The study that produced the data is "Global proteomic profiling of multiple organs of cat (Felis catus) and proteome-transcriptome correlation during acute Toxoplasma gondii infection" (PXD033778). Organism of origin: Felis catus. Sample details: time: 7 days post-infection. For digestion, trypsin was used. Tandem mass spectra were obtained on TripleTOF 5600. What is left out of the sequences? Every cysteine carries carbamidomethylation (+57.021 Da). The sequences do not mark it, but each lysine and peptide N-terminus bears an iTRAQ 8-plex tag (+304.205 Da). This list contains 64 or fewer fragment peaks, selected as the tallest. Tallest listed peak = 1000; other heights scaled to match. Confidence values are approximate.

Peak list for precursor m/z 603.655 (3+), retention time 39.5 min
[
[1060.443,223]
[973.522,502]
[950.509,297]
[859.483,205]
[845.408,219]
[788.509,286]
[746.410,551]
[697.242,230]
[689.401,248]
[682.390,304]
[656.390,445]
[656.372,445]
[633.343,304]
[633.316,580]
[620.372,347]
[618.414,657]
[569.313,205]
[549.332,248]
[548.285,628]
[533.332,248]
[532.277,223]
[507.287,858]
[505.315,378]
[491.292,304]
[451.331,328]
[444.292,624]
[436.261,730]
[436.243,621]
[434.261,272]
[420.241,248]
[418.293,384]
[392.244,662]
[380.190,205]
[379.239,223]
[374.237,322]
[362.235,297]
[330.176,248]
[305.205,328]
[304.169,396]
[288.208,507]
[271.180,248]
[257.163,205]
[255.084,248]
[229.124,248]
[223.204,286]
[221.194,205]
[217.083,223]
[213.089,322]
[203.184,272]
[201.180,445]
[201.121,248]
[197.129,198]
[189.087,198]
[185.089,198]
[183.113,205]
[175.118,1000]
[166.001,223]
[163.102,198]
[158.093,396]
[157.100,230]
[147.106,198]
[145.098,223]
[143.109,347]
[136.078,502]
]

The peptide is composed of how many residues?
Residues: 14.

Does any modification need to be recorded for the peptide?
No.

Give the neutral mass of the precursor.
Neutral mass: 1807.943 Da; formula: (m/z − 1.00728) × 3.

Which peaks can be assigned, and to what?
y1 at 175.118 | y2 at 288.208 | y4 at 532.277 | y5 at 633.316 | y6 at 746.410 | y7 at 859.483 | y9 at 973.522 | b1 at 436.261 | b2 at 507.287 | b3 at 620.372 | b7 at 950.509 | y1-NH3 at 158.093 | y2-NH3 at 271.180 | b4-H2O at 689.401

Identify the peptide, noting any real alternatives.
MAISEGGLLTDEIR - 0.99